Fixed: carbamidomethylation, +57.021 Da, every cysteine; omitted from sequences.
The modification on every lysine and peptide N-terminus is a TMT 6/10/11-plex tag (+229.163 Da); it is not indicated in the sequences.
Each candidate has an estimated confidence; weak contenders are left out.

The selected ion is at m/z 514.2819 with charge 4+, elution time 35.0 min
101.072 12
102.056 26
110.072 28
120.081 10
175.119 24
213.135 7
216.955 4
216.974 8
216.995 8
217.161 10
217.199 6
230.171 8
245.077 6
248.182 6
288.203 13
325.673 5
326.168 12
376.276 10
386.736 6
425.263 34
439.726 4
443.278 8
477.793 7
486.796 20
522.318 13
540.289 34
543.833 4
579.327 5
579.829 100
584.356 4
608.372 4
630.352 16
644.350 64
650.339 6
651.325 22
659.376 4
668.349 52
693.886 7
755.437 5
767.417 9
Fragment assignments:
ion	m/z
y1 +R	175.119
y2 +L	288.203
y3 +H	425.263
y3²⁺	213.135
y4 +D	540.289
y5 +Q	668.349
y6 +V	767.417
b5²⁺	386.736
b6²⁺ +L	443.278
b7²⁺ +S	486.796
b8²⁺ +A	522.318
b9²⁺ +D	579.829
b10²⁺ +E	644.350
b11²⁺ +V	693.886
y5-H2O	650.339
y5-NH3	651.325
y5-H2O²⁺	325.673
y5-NH3²⁺	326.168
y7-H2O²⁺	439.726
b4-NH3	608.372
b5-NH3	755.437
b7-H2O²⁺	477.793
int(DE)	245.077
Q immonium	101.072
E immonium	102.056
H immonium	110.072
F immonium	120.081
whole tag	230.171
Assignment: RAPAFLSADEVQDHLR
Match confidence: very strong, 99%
Chemical formula: C87[13C]4H145N26[15N]O27 | Theoretical neutral mass: 2053.0908 Da | Mass error: +3.8 ppm | Explained intensity: 87% | Backbone bonds with an ion: 11 of 15 | Organism: Rattus norvegicus | Measured neutral mass: 2053.098 Da | Residues the ladder does not order: R1-F5

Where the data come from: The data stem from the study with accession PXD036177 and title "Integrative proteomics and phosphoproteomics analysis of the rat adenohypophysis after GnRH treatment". The sample material stems from Rattus norvegicus. Sample conditions: material: adenohypophysis; multiplexed conditions: negative control and GnRH (gonadorelin) treated. Proteins were subjected to digestion with trypsin. How were the spectra acquired? On Q Exactive HF, using HCD.